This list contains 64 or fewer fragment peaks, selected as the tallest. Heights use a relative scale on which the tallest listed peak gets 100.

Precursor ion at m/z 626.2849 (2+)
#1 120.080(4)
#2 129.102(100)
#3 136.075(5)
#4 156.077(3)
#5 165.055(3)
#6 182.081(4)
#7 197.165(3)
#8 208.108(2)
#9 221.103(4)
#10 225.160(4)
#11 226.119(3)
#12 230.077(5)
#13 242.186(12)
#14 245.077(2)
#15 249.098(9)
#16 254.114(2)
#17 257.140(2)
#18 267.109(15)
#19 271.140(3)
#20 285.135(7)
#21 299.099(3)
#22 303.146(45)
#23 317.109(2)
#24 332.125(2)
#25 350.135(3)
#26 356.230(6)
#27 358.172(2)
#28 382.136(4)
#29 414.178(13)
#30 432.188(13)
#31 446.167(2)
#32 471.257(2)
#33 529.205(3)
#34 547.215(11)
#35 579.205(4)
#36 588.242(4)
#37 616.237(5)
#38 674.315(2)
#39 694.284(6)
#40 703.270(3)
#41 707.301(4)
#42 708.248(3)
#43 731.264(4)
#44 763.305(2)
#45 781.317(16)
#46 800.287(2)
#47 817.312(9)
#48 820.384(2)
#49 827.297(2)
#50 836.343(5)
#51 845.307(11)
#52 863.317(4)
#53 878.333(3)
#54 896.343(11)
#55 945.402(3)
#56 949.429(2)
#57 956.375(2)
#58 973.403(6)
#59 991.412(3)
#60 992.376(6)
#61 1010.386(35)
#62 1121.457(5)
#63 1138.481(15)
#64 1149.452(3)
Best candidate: LKNDSFDEHF (confident)
Modifications: none | Precursor error: -1.2 ppm | Bonds covered: 8 of 9 | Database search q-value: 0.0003 | Source protein: Ig-like domain-containing protein (mrps-27, G5ECC9) | Residues: 223-232 | Protein's organism: Caenorhabditis elegans | Precursor neutral mass: 1250.555 Da
Peak assignments: immonium F at 120.080 | b2-NH3 at 225.160 | int(ND) at 230.077 | b2 at 242.186 | int(DE) at 245.077 | int(EH-H2O) at 249.098 | int(EH) at 267.109 | y2-H2O at 285.135 | int(NDS-H2O) at 299.099 | y2 at 303.146 | int(NDS) at 317.109 | int(DSF-H2O) at 332.125 | int(DSF) at 350.135 | b3 at 356.230 | int(KND) at 358.172 | int(DEH) at 382.136 | y3-H2O at 414.178 | y3 at 432.188 | b4 at 471.257 | y4-H2O at 529.205 | y4 at 547.215 | y5 at 694.284 | y6-H2O at 763.305 | y6 at 781.317 | b7 at 820.384 | y7-H2O at 878.333 | y7 at 896.343 | b8 at 949.429 | y8-H2O at 992.376 | y8 at 1010.386 | y9-NH3 at 1121.457 | y9 at 1138.481

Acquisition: Organism(s): Caenorhabditis elegans. Recorded for this sample: strain: syp-4::ha(ie29); gfp::cosa-1(meIs8); genotype: HA-tagged SYP-4, GFP-tagged COSA-1; material: meiotic nuclei from germline; time: young adult (48 hours after L1); medium: peptone-enriched nematode growth medium with E. coli OP50; treatment: bait: anti-HA antibody (SYP-4::HA); extract: anti-HA immunoprecipitation, in-gel digestion. Proteolytic enzyme: chymotrypsin.